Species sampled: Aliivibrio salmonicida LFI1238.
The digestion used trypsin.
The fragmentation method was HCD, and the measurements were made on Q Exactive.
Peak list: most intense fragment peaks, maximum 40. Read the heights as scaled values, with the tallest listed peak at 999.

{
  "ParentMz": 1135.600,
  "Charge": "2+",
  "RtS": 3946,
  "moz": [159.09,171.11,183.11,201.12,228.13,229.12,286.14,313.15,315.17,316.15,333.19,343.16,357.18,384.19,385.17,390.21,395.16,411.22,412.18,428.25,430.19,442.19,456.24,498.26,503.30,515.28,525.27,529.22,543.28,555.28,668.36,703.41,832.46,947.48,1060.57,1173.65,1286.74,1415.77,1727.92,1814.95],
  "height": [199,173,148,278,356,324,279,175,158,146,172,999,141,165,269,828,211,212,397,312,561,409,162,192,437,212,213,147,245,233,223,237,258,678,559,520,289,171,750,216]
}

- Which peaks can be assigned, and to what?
  imm W at 159.09, int GL at 171.11, int LS-H2O at 183.11, int LS at 201.12, b3 at 228.13, int LD at 229.12, int GLD at 286.14, int PTN at 313.15, a4 at 315.17, int DLS at 316.15, y2 at 333.19, b4 at 343.16, int NEL at 357.18, y3 at 390.21, a5 at 428.25, int PTNE at 442.19, b5 at 456.24, y4 at 503.30, a6 at 515.28, b6-H2O at 525.27, b6 at 543.28, int PTNEL at 555.28, int PTNELL at 668.36, y6 at 703.41, y7 at 832.46, y8 at 947.48, y9 at 1060.57, y10 at 1173.65, y11 at 1286.74, y12 at 1415.77, y15 at 1727.92, y16 at 1814.95

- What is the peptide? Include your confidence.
  1. GGLDLSPTNELLIDESLIGWK, 99%

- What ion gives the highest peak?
  The peak at m/z 343.16 is b4: the first 4 residues (GGLD), charge 1+.

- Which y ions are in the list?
  y2, y3, y4, y6, y7, y8, y9, y10, y11, y12, y15 and y16.

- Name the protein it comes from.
  Carbamoyl phosphate synthase large chain (carB, B6END0), residues 194 to 214.

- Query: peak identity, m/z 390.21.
  m/z 390.21 is due to y3, that is, the last 3 residues (GWK), charge 1+.